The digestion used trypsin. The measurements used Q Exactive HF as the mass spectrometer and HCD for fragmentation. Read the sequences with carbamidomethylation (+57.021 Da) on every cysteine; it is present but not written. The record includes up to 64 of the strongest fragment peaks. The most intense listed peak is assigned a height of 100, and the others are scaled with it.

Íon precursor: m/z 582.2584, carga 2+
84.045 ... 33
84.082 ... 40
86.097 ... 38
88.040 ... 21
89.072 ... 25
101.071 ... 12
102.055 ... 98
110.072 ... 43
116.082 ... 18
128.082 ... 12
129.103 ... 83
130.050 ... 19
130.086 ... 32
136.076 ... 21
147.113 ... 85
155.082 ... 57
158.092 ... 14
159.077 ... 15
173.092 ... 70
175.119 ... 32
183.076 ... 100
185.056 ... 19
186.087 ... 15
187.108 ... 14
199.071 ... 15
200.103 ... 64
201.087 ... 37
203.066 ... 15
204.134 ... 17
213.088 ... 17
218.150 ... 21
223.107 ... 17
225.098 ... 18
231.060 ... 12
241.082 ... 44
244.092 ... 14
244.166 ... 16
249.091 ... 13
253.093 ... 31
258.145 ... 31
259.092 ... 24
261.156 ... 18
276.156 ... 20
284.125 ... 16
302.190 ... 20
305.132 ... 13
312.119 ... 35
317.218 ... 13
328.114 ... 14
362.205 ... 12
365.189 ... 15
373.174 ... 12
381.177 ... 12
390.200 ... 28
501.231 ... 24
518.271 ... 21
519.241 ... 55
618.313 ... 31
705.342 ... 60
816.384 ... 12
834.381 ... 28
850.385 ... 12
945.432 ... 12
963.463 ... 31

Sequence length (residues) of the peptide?
10 amino acid residues.

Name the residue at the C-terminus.
Lysine, symbol K.

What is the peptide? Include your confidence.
{"EAEESVENEK": "99%"}

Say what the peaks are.
- y(1)+ +K, 147.113
- y(2)+ +E, 276.156
- y(3)+ +N, 390.200
- y(4)+ +E, 519.241
- y(5)+ +V, 618.313
- y(6)+ +S, 705.342
- y(7)+ +E, 834.381
- b(2)+ +EA, 201.087
- y(1)-H2O+, 129.103
- y(1)-NH3+, 130.086
- y(2)-H2O+, 258.145
- y(3)-NH3+, 373.174
- y(4)-H2O+, 501.231
- b(2)-H2O+, 183.076
- b(3)-H2O+, 312.119
- a(1)+, 102.055
- a(2)+, 173.092
- internal SV, 187.108
- internal EE-H2O, 241.082
- internal EN, 244.092
- internal EE, 259.092
- immonium E-H2O, 84.045
- immonium K-NH3, 84.082

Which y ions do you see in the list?
y1, y2, y3, y4, y5, y6 and y7.

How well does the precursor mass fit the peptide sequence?
Error in ppm: +2.8 (calculated m/z 582.2568).

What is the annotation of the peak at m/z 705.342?
The ion y(6)+ gives the peak at m/z 705.342; it corresponds to the last 6 residues (SVENEK), charge 1+.

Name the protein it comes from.
Inheritance of peroxisomes protein 1 (spg-20, O44735, Caenorhabditis elegans), residues 98 to 107.